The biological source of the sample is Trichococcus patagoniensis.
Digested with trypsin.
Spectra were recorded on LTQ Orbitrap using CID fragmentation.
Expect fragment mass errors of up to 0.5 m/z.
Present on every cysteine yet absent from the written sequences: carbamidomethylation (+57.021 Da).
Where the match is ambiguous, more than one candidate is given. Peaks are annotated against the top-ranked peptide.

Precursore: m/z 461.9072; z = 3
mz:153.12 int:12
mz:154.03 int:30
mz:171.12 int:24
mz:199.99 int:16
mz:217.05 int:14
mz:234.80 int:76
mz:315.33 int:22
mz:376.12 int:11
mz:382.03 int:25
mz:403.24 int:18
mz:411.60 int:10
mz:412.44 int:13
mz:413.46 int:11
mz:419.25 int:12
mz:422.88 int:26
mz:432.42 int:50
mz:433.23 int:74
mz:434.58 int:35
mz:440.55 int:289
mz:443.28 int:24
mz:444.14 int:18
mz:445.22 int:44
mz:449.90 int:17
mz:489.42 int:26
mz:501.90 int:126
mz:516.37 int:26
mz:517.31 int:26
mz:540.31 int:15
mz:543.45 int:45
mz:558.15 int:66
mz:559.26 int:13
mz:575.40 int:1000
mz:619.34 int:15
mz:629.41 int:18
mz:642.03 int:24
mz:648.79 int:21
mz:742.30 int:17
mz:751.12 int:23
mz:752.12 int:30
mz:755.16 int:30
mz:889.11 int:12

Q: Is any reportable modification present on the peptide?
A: Yes, the following: oxidation on M2 and oxidation on M5.

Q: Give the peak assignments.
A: 558.15 -> y(5) | 315.33 -> y(6)^2+ +A | 742.30 -> y(7) +L | 445.22 -> y(8)^2+ +M[Oxidation] | 501.90 -> y(9)^2+ +L | 575.40 -> y(10)^2+ +F | 648.79 -> y(11)^2+ +M[Oxidation] | 234.80 -> b(2) +SM[Oxidation] | 382.03 -> b(3) +F | 642.03 -> b(5) +LM[Oxidation] | 755.16 -> b(6) +L | 559.26 -> y(5) isotope

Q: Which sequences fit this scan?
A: SM[Oxidation]FLM[Oxidation]LAPKADK 99%

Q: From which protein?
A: Translation initiation factor IF-3 (infC, A0A2T5IQY1), residues 156 to 167.

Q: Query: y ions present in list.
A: y5, y6, y7, y8, y9, y10 and y11.

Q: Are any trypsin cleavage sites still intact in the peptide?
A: Yes: after K9 (1 in all).

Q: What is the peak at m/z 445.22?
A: m/z 445.22 represents y(8)^2+, namely the last 8 residues (MLAPKADK), charge 2+.